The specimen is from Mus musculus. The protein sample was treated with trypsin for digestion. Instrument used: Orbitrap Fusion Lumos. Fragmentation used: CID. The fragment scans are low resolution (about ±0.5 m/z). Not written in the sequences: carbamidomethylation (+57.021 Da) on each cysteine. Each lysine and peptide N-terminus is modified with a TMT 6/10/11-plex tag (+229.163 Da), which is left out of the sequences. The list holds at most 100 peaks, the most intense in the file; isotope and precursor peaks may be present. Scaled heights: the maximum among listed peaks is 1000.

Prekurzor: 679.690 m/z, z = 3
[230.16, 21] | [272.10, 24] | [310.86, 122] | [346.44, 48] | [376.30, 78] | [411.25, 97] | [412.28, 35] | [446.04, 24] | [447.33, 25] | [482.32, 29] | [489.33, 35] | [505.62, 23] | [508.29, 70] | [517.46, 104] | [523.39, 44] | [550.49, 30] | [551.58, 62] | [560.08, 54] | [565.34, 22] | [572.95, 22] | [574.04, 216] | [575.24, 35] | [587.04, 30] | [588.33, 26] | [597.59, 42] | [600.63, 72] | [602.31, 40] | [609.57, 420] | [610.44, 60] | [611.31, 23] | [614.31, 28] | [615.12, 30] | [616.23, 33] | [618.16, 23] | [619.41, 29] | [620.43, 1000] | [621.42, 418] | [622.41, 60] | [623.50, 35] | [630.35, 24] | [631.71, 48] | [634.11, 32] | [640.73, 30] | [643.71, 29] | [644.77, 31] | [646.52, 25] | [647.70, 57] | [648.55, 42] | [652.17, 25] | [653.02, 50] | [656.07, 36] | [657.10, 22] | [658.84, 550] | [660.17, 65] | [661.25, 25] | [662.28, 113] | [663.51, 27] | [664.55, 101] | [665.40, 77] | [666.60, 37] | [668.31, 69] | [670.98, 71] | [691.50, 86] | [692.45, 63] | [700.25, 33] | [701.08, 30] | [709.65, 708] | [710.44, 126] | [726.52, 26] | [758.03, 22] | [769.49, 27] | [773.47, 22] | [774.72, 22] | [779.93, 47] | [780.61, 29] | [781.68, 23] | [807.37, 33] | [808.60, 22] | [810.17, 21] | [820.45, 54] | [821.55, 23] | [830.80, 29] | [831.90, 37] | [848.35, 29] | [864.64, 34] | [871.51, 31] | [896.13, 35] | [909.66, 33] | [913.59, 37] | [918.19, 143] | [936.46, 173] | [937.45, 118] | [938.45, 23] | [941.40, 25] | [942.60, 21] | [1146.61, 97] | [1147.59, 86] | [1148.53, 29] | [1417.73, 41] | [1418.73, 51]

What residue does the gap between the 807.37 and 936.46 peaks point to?
Subtraction gives 129.09, which matches the residue mass of glutamate (E) (129.04).

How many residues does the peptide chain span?
Residue count: 14.

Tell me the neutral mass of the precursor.
It is 2036.048 Da, since (m/z − 1.00728) × 3 gives that value.

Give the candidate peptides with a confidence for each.
YDPSDEPIAEAPFK
Reliability: confident
Other possibilities: none

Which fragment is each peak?
y3++ at 310.86, y1+ at 376.30, b2+ at 508.29, b7++ at 517.46, y2+ at 523.39, b8++ at 574.04, b9++ at 609.57, y3+ at 620.43, y3+ iso1 at 621.42, y10-H2O++ at 664.55, y4+ at 691.50, b11++ at 709.65, b5+ at 807.37, y5+ at 820.45, y5+ iso1 at 821.55, b6+ at 936.46, b6+ iso1 at 937.45, b8+ at 1146.61, b8+ iso1 at 1147.59, b11+ at 1417.73

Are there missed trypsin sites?
Missed cleavages: none.

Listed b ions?
b2, b5, b6, b7, b8, b9 and b11.